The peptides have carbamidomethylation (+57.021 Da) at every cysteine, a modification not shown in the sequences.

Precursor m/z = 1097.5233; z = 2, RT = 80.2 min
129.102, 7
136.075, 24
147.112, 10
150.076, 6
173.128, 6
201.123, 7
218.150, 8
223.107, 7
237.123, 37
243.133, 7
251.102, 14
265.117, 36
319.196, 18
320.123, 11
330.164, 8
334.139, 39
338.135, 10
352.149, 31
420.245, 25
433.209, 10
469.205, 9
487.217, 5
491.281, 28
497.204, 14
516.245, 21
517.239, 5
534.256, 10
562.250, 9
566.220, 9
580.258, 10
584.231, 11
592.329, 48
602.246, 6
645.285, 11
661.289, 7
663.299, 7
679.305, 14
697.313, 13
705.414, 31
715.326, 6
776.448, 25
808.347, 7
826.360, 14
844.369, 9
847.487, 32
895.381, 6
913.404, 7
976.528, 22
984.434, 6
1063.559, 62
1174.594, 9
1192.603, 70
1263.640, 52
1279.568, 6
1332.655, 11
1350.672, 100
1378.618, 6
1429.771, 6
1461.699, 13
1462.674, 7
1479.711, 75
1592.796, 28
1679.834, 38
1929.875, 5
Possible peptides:
1. TYSYSLESAESEAALTATTAK (almost certain, 99%)
Modified residues: none
Monoisotopic mass: 2193.0325 Da
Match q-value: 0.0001
From protein: Uncharacterized protein (MARPO_0112s0050, A0A2R6WC40)
Organism: Marchantia polymorpha
Precursor neutral mass: 2193.032 Da
Order taken from the database: T1-Y2
Marked peaks: 129.102: y1-H2O, 136.075: imm Y, 147.112: y1, 201.123: y2-NH3, 218.150: y2, 223.107: internal YS-CO, 237.123: a2, 243.133: internal LE, 251.102: internal YS, 265.117: b2, 319.196: y3, 320.123: internal SYS-H2O, 330.164: internal SLE, 334.139: b3-H2O, 338.135: internal SYS, 352.149: b3, 420.245: y4, 491.281: y5, 497.204: b4-H2O, 584.231: b5-H2O, 592.329: y6, 602.246: b5, 697.313: b6-H2O, 705.414: y7, 715.326: b6, 776.448: y8, 826.360: b7-H2O, 844.369: b7, 847.487: y9, 976.528: y10, 984.434: b9-H2O, 1063.559: y11, 1174.594: y12-H2O, 1192.603: y12, 1263.640: y13, 1332.655: y14-H2O, 1350.672: y14, 1461.699: y15-H2O, 1479.711: y15, 1592.796: y16, 1679.834: y17

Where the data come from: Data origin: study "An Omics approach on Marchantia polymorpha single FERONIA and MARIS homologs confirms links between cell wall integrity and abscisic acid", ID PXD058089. Sampled organism(s): Marchantia polymorpha. The sample: run type: fraction series; material: thallus with rhizoids; pooled conditions: Tak-1, Tak-2, Mpfer-1, Mpmri-1; extract: strong cation exchange fractionation; fraction: SCX fraction 5. The peptides come from proteins digested with trypsin. Fragmentation was carried out by HCD, with Q Exactive Plus as the instrument.